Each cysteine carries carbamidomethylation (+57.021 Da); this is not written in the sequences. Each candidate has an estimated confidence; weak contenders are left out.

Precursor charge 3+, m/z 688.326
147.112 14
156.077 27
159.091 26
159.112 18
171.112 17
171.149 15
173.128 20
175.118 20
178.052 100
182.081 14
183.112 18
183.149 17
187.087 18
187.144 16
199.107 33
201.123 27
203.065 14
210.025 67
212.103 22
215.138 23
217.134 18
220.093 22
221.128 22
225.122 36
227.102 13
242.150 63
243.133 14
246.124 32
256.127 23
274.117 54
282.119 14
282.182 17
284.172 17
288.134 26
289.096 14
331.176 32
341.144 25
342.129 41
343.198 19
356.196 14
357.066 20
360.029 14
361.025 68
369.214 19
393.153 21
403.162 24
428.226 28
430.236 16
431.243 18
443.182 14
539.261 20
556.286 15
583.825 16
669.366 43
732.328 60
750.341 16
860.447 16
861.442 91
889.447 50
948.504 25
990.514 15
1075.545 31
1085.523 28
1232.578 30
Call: IQTPEDFFCQQLQSGHK (confidence 0.99)
Modified residues: only the fixed ones
Monoisotopic mass: 2061.9578 Da
Explained intensity: 18%
Bond coverage: 9 of 16
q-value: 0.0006
From protein: Tudor domain-containing protein 1 (Tdrd1, Q99MV1)
Protein positions: 498-514
Species: Mus musculus
Measured neutral mass: 2061.956 Da
Termini: one end was not made by the enzyme
Identified fragments: [(147.112, "y1"), (225.122, "b2-NH3"), (242.150, "b2"), (284.172, "y2"), (343.198, "b3"), (428.226, "y4"), (539.261, "y5-NH3"), (556.286, "y5"), (669.366, "y6"), (1085.523, "y9"), (1232.578, "y10")]

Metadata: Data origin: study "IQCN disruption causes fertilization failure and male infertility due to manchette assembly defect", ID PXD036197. Organism(s): Mus musculus. Sample details: strain: C57BL/6J; material: testis; time: 8 weeks of age; extract: calmodulin immunoprecipitation eluate. The proteins had been digested by trypsin. The spectra were recorded on Q Exactive HF. Fragments with a clear isotope pattern were recalculated as singly charged ions.